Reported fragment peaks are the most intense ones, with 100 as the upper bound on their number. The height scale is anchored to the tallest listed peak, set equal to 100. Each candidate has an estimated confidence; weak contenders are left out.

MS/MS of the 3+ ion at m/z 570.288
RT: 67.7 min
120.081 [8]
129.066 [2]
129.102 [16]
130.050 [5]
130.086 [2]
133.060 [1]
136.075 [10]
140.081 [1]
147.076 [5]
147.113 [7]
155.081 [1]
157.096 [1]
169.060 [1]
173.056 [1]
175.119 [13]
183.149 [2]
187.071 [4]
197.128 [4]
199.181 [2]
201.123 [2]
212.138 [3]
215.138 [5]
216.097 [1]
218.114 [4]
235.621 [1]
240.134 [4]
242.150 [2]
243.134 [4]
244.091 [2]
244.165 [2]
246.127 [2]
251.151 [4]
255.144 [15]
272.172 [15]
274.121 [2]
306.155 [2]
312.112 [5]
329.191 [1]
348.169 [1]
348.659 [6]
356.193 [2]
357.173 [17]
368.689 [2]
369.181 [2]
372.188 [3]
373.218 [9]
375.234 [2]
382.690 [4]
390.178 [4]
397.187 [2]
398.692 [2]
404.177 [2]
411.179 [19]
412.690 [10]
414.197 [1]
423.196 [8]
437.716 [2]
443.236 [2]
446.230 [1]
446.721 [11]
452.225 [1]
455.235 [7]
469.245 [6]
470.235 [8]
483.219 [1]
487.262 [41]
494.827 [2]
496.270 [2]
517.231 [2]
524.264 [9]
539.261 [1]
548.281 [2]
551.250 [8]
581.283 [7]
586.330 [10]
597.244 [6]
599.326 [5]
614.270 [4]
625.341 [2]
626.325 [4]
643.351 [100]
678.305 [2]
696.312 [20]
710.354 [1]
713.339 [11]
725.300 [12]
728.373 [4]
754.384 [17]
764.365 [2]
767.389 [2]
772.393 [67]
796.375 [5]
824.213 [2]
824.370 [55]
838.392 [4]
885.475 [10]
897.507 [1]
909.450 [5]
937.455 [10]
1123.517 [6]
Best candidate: VC[Propionamide]HLGDQLEGVNTPR
Assignment confidence: 75%
Alternatives: none
Explained peaks:
129.102  internal GV-CO
157.096  internal GV
169.060  internal EG-H2O
173.056  internal GD
175.119  y1
187.071  internal EG
215.138  internal LE-CO
216.097  internal NT
235.621  y4-NH3++
242.150  internal QL
243.134  internal LE
244.091  internal DQ
246.127  a2
251.151  internal HL
255.144  y2-NH3
272.172  y2
274.121  b2
312.112  internal C[Propionamide]H
348.659  b6++
356.193  y3-NH3
357.173  internal DQL
372.188  internal GVNT
373.218  y3
404.177  b7-NH3++
411.179  b3
412.690  b7++
414.197  internal LGDQ
423.196  internal HLGD
470.235  y4-NH3
487.262  y4
496.270  a4
524.264  b4
581.283  b5
586.330  y5
625.341  y6-H2O
626.325  y6-NH3
643.351  y6
678.305  b6-H2O
696.312  b6
754.384  y7-H2O
772.393  y7
796.375  a7
824.370  b7
885.475  y8
937.455  b8
1123.517  b10

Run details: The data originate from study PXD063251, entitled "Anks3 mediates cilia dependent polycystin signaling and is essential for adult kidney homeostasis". The sample under study is from Mus musculus. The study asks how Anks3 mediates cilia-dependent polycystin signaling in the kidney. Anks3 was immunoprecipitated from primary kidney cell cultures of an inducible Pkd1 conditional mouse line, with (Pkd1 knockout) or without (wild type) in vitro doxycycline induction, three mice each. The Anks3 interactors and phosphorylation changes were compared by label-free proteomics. Sample details: strain: Pkd1 flox/flox; Pax8rtTA; TetOCre; material: primary kidney cell culture; extract: anti-Anks3 immunoprecipitate, 75 kDa gel band. Proteins were subjected to digestion with trypsin. Analysis was carried out on Q Exactive Plus.